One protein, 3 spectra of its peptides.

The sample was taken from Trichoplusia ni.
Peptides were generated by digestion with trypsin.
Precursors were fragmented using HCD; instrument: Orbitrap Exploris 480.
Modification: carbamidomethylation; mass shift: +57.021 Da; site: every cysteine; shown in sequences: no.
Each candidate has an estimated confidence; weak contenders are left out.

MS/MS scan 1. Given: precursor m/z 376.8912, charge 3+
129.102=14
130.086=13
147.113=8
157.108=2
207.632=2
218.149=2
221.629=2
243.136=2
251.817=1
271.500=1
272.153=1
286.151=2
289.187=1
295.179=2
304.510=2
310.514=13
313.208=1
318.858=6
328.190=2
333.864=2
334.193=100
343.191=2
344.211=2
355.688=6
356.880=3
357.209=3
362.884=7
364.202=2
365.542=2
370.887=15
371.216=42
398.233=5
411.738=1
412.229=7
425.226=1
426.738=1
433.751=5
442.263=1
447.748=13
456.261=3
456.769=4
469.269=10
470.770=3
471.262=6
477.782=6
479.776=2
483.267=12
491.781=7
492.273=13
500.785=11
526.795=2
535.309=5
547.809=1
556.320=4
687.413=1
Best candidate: RREERIAAK [0.99]
Peak annotations: 129.102 (y_1-H2O), 130.086 (y_1-NH3), 147.113 (y_1), 157.108 (b_2(2+)), 218.149 (y_2), 221.629 (b_3(2+)), 286.151 (b_4(2+)), 289.187 (y_3), 313.208 (b_2), 344.211 (y_6(2+)), 355.688 (b_5-NH3(2+)), 364.202 (b_5(2+)), 370.887 (precursor-H2O(3+)), 371.216 (precursor-NH3(3+)), 411.738 (b_6-H2O(2+)), 412.229 (b_6-NH3(2+)), 425.226 (b_3-NH3), 447.748 (b_7-NH3(2+)), 456.261 (b_7(2+)), 477.782 (y_8-H2O(2+)), 483.267 (b_8-NH3(2+)), 491.781 (b_8(2+)), 687.413 (y_6)

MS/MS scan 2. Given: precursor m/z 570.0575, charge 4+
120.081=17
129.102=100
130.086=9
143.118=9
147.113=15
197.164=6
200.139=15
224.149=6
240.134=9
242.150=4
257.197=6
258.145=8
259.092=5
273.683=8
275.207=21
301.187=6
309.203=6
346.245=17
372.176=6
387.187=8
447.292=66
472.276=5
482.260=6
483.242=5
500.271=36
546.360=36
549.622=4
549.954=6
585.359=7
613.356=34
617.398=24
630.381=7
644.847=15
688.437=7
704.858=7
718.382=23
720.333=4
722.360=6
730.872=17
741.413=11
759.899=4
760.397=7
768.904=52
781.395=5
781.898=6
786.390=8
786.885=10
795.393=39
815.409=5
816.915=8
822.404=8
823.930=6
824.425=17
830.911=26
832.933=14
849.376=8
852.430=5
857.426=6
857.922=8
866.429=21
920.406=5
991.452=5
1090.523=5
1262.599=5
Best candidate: KEELLQTFAREDEAAVTAKK [0.99]
Peak annotations: 120.081 (immonium F), 129.102 (y_1-H2O), 130.086 (y_1-NH3), 147.113 (y_1), 200.139 (int(AK)), 224.149 (y_4(2+)), 240.134 (b_2-H2O), 242.150 (int(LQ)), 257.197 (y_2-H2O), 258.145 (b_2), 259.092 (int(EE)), 273.683 (y_5(2+)), 275.207 (y_2), 301.187 (int(TAK)), 309.203 (y_6(2+)), 346.245 (y_3), 372.176 (int(EEL)), 387.187 (b_3), 447.292 (y_4), 472.276 (a_4), 482.260 (b_4-H2O), 483.242 (b_4-NH3), 500.271 (b_4), 546.360 (y_5), 585.359 (a_5), 613.356 (b_5), 617.398 (y_6), 644.847 (y_12(2+)), 688.437 (y_7), 718.382 (y_13(2+)), 722.360 (b_12-NH3(2+)), 730.872 (b_12(2+)), 741.413 (b_6), 759.899 (y_14-H2O(2+)), 760.397 (y_14-NH3(2+)), 768.904 (y_14(2+)), 786.390 (b_13-H2O(2+)), 786.885 (b_13-NH3(2+)), 795.393 (b_13(2+)), 822.404 (b_14-NH3(2+)), 823.930 (y_15-H2O(2+)), 824.425 (y_15-NH3(2+)), 830.911 (b_14(2+)), 832.933 (y_15(2+)), 857.426 (b_15-H2O(2+)), 857.922 (b_15-NH3(2+)), 866.429 (b_15(2+))

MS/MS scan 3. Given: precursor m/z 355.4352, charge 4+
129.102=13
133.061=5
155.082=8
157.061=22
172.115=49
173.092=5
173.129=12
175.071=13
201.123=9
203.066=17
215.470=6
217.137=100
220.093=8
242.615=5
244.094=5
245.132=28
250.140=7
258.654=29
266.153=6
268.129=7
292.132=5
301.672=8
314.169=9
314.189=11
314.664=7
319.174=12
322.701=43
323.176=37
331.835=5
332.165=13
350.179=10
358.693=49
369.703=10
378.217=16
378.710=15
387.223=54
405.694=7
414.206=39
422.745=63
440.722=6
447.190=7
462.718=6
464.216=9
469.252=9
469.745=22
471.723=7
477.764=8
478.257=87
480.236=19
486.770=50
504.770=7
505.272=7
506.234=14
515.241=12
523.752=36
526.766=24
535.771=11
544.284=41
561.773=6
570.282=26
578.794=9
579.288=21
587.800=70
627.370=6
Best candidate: MLSDQAEARRNK [0.99]
Peak annotations: 129.102 (y_1-H2O), 173.129 (int(LS-CO)), 175.071 (int(SD-CO)), 201.123 (int(LS)), 203.066 (int(SD)), 215.470 (y_5(3+)), 217.137 (a_2), 244.094 (int(DQ)), 245.132 (b_2), 314.189 (y_5-NH3(2+)), 322.701 (y_5(2+)), 332.165 (b_3), 378.217 (y_6-H2O(2+)), 378.710 (y_6-NH3(2+)), 387.223 (y_6(2+)), 422.745 (y_7(2+)), 447.190 (b_4), 477.764 (y_8-H2O(2+)), 478.257 (y_8-NH3(2+)), 486.770 (y_8(2+)), 535.771 (y_9-NH3(2+)), 544.284 (y_9(2+)), 578.794 (y_10-H2O(2+)), 579.288 (y_10-NH3(2+)), 587.800 (y_10(2+)), 627.370 (y_5-NH3)

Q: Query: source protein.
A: Ribosomal protein L19 (LOC113496638, A0A7E5VTX2).

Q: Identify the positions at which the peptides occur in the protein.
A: MLSDQAEARRNK (154-165), RREERIAAK (172-180), KEELLQTFAREDEAAVTAKK (181-200).

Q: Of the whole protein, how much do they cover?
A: 41 of the 200 residues, or 20%.